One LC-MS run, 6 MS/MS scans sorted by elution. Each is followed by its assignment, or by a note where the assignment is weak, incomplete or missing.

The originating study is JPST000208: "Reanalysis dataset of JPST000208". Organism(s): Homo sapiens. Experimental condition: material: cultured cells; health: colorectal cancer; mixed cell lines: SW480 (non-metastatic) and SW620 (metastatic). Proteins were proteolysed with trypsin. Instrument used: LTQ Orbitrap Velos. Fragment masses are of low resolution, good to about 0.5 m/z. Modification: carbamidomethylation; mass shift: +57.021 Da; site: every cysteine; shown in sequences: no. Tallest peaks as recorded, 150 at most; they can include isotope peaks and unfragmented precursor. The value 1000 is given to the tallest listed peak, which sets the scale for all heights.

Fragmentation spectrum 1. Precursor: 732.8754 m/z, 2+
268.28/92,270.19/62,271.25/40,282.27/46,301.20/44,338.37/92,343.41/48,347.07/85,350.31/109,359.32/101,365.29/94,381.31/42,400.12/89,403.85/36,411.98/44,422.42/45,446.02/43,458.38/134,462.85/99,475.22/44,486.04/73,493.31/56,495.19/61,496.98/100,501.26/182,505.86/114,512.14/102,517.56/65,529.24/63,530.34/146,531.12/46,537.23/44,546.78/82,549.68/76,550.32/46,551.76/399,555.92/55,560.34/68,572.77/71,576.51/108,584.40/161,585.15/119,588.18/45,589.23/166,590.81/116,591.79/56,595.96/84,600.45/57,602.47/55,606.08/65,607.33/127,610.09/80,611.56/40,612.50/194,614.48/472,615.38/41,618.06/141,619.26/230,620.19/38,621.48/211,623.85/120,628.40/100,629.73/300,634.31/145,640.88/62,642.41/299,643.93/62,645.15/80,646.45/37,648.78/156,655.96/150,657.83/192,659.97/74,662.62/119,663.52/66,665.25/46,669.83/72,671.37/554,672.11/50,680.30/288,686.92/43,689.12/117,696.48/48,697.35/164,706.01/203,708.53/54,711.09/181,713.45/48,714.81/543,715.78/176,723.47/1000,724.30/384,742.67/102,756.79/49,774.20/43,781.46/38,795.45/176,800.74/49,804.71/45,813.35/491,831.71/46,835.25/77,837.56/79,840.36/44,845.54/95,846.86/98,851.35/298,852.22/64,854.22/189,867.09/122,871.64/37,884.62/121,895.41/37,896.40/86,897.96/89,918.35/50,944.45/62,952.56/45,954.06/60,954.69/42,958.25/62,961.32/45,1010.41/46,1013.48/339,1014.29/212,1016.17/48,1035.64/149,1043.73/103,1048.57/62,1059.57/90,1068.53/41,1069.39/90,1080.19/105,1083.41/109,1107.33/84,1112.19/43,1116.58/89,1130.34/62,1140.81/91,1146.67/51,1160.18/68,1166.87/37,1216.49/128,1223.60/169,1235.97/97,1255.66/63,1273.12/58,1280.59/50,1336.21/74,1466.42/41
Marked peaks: 723.47 [y7] | 851.35 [y8] | 1035.64 [y10] | 301.20 [b3] | 501.26 [b5] | 614.48 [b6] | 813.35 [b8] | 884.62 [b9] | 1013.48 [b10] | 634.31 [y6-H2O] | 795.45 [b8-H2O] | 615.38 [b6+i] | 852.22 [y8+i] | 1014.29 [b10+i]
Top hit: KATEALKAAENMTS
P(correct): 0.99
Calculated mass: 1463.7290 Da | Organism: Homo sapiens

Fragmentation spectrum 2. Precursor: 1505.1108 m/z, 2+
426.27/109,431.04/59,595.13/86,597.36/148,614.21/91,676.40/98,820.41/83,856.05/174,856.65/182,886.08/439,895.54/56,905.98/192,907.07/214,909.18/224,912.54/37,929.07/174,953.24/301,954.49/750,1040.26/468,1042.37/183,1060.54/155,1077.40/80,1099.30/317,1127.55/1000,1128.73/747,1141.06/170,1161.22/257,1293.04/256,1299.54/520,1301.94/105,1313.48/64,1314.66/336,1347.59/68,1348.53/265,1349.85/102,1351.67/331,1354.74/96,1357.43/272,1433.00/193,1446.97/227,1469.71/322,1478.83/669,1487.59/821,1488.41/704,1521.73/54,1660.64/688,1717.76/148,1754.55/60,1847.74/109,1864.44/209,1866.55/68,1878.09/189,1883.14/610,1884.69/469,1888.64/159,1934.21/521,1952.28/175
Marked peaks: 856.65 [y9] | 953.24 [y10] | 1040.26 [y11] | 1127.55 [y12] | 1299.54 [y14] | 1660.64 [y18] | 895.54 [y19(2+)] | 929.07 [b8] | 1077.40 [b21(2+)] | 597.36 [y6-H2O] | 1347.59 [y28-H2O(2+)] | 595.13 [b5-H2O] | 912.54 [b8-NH3] | 1864.44 [b18-H2O] | 1128.73 [y12+i]
Top hit: HCDSINSDFGSESGGCGDSSPGPSASQGPR
P(correct): 0.90
Calculated mass: 3008.1897 Da | Organism: Homo sapiens

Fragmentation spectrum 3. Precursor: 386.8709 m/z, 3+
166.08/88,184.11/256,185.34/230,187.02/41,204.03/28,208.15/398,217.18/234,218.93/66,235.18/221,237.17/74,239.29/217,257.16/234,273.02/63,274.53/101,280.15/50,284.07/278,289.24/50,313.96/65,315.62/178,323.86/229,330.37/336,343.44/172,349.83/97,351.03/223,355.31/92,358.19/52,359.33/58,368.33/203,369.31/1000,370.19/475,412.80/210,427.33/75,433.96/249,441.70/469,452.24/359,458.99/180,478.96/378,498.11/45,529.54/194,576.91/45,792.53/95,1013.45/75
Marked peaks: none
Top hit: no confident match

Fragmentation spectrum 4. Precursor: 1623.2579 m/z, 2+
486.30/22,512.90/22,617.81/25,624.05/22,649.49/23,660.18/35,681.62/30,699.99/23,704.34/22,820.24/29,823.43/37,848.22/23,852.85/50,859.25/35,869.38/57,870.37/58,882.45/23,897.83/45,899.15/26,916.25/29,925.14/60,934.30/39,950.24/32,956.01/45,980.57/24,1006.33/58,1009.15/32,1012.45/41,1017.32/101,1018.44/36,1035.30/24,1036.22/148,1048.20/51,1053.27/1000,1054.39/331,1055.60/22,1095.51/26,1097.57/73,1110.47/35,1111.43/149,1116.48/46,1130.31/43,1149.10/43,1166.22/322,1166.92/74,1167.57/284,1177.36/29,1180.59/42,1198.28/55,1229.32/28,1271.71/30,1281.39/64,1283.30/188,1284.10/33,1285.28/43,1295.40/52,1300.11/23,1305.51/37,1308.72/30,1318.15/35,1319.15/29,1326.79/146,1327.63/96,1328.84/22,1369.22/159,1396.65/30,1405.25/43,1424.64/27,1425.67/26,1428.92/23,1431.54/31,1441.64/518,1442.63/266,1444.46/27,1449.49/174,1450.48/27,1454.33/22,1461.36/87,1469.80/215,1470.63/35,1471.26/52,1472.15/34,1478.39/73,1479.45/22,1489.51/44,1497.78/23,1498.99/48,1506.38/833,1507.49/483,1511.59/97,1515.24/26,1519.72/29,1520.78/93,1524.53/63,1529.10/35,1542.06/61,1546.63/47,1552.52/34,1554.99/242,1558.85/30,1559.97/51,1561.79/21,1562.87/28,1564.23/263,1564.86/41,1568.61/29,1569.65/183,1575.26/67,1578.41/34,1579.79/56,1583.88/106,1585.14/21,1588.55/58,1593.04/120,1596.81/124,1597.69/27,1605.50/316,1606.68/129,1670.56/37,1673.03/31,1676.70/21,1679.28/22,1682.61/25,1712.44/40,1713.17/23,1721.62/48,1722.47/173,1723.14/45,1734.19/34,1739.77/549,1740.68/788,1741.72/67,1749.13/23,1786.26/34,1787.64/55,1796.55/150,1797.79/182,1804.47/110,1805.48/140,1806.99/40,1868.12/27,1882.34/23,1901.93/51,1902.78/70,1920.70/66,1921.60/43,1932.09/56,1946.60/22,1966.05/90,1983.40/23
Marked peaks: 1053.27 [y10] | 1166.22 [y11] | 1281.39 [y12] | 1449.49 [y14] | 1506.38 [y15] | 1605.50 [y16] | 1676.70 [y17] | 1804.47 [y18] | 869.38 [b7] | 1110.47 [b10] | 1441.64 [b13] | 1569.65 [b14] | 1739.77 [b16] | 1796.55 [b17] | 1283.30 [b24(2+)] | 1469.80 [b28(2+)] | 1035.30 [y10-H2O] | 1036.22 [y10-NH3] | 1431.54 [y14-H2O] | 1489.51 [y15-NH3] | 1588.55 [y16-NH3] | 1787.64 [y18-NH3] | 1180.59 [b11-NH3] | 1424.64 [b13-NH3] | 1552.52 [b14-NH3] | 704.34 [a6] | 1326.79 [b12 or b25(2+)] | 1054.39 [y10+i] | 1425.67 [b13-NH3+i] | 1442.63 [b13+i] | 1450.48 [y14+i] | 1507.49 [y15+i] | 1606.68 [y16+i] | 1805.48 [y18+i]
Top hit: KYTELPHGAISEDQAVGPADIPCDSTGQTST
P(correct): 0.99
Calculated mass: 3244.4830 Da | Organism: Homo sapiens

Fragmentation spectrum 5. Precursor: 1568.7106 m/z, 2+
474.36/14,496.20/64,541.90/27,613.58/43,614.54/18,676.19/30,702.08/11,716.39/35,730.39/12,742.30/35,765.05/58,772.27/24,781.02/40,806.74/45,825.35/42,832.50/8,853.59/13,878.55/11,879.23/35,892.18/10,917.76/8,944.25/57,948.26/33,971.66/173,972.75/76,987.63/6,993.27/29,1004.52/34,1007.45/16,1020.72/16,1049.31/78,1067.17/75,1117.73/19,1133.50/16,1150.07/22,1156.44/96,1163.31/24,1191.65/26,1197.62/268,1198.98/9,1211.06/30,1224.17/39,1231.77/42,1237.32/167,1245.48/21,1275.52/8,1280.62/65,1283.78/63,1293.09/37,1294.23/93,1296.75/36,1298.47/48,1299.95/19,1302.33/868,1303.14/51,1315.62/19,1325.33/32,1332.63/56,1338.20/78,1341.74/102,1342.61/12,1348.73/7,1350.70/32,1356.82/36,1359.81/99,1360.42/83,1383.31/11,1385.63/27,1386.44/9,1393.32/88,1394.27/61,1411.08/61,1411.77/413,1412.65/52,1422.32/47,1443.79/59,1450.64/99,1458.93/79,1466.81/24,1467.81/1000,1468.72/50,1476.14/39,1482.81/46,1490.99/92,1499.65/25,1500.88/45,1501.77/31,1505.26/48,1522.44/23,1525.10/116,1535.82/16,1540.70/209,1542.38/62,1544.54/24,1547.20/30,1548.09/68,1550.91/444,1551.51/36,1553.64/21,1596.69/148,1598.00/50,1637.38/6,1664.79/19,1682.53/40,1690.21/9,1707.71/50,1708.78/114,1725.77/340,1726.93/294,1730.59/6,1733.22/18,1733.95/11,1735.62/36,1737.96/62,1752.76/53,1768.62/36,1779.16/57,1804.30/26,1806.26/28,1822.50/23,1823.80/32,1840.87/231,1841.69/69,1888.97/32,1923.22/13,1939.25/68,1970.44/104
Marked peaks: 742.30 [y5] | 971.66 [y7] | 1197.62 [y9] | 1385.63 [y11] | 1499.65 [y12] | 1596.69 [y13] | 1725.77 [y14] | 1840.87 [y15] | 1302.33 [y21(2+)] | 1359.81 [y22(2+)] | 1467.81 [y24(2+)] | 1525.10 [y25(2+)] | 1296.75 [b11] | 1411.77 [b12] | 1540.70 [b13] | 825.35 [y6-H2O] | 1280.62 [y10-H2O] | 1482.81 [y12-NH3] | 1708.78 [y14-NH3] | 1823.80 [y15-NH3] | 1049.31 [b9-H2O] | 972.75 [y7+i] | 1386.44 [y11+i] | 1412.65 [b12+i] | 1726.93 [y14+i] | 1841.69 [y15+i]
Top hit: SDSEDICLFTKDEPNSTPEKTEQFYR
P(correct): 0.99
Calculated mass: 3135.3979 Da | Organism: Homo sapiens

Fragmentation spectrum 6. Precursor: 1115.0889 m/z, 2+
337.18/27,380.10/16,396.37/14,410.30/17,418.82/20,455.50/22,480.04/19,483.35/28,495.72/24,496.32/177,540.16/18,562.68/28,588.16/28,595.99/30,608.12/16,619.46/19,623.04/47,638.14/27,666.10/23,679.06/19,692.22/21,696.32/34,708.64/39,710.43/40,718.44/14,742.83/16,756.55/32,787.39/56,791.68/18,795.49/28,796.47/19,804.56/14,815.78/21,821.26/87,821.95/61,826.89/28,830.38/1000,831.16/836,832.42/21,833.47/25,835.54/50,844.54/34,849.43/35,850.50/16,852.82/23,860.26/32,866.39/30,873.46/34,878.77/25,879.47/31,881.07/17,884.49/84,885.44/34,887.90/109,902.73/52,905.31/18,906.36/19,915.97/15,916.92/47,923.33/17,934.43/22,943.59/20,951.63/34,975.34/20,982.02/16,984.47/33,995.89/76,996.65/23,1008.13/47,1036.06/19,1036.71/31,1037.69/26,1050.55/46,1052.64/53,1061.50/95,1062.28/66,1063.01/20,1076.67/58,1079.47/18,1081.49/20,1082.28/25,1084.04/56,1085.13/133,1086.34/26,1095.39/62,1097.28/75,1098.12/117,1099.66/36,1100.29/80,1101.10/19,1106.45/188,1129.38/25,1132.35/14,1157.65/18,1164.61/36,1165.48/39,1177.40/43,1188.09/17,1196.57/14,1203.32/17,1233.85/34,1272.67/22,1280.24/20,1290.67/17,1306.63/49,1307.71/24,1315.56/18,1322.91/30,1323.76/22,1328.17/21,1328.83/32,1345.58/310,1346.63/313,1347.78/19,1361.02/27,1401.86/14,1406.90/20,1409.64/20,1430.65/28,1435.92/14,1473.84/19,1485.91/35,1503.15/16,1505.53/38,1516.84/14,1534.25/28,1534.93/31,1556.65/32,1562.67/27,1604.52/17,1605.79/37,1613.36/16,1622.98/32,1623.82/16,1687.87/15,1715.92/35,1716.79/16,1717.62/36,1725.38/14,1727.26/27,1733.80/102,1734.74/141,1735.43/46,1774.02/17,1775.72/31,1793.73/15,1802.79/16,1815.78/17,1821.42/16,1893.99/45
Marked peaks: 496.32 [y4] | 696.32 [y6] | 795.49 [y7] | 1036.71 [y9] | 1345.58 [y12] | 830.38 [y15(2+)] | 887.90 [y16(2+)] | 884.49 [b9] | 1306.63 [b13] | 1733.80 [b17] | 821.26 [y15-H2O(2+)] | 710.43 [b8-H2O] | 866.39 [b9-H2O] | 1715.92 [b17-H2O] | 885.44 [b9+i] | 1037.69 [y9+i] | 1307.71 [b13+i] | 1346.63 [y12+i]
Top hit: (pyro)-QKASGDSARPVLLQVAESAYR
P(correct): 0.99
Calculated mass: 2228.1549 Da | Organism: Homo sapiens